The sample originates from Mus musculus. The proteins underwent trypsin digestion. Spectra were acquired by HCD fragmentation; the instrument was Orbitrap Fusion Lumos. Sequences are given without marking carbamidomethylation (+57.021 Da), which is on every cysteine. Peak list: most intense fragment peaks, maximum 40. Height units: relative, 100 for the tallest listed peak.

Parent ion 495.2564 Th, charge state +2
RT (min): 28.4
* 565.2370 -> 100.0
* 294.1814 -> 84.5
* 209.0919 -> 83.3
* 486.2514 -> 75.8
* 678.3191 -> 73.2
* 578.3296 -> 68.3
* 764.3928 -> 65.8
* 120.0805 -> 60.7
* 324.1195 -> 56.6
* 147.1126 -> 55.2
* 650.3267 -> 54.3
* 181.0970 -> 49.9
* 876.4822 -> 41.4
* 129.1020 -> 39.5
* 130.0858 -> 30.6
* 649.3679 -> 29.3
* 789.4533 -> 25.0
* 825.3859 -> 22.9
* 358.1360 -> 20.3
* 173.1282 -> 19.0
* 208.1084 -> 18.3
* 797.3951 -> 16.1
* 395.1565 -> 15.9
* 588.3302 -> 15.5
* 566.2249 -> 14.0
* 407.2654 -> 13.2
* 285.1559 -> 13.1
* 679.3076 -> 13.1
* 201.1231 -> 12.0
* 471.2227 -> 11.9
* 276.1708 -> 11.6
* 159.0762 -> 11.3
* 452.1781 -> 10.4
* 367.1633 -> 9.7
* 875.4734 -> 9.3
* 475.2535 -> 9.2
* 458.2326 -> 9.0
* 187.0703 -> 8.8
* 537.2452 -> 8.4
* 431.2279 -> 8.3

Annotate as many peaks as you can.
b6-H2O 565.2370, y2 294.1814, b2-NH3 209.0919, precursor-H2O(2+) 486.2514, b7-H2O 678.3191, y5 578.3296, y7 764.3928, imm F 120.0805, b3-NH3 324.1195, y1 147.1126, y1-H2O 129.1020, y1-NH3 130.0858, y6 649.3679, b8-H2O 825.3859, int(DAGN) 358.1360, b2-H2O 208.1084, b4-NH3 395.1565, b6-NH3 566.2249, y3 407.2654, int(GNI) 285.1559, b7-NH3 679.3076, y2-H2O 276.1708, int(DA-CO) 159.0762, b5-NH3 452.1781, int(DA) 187.0703, y8(2+) 431.2279

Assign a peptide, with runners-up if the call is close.
QPDAGNIFK (0.99)

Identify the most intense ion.
The ion b6-H2O gives the peak at m/z 565.2370; it corresponds to the first 6 residues (QPDAGN), charge 1+ after loss of water.

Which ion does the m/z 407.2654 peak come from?
You are looking at y3 at m/z 407.2654, which corresponds to the last 3 residues (IFK), charge 1+.

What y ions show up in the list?
y1, y2, y3, y5, y6, y7 and y8.

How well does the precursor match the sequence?
The deviation from the calculated m/z of 495.2562 is +0.5 ppm.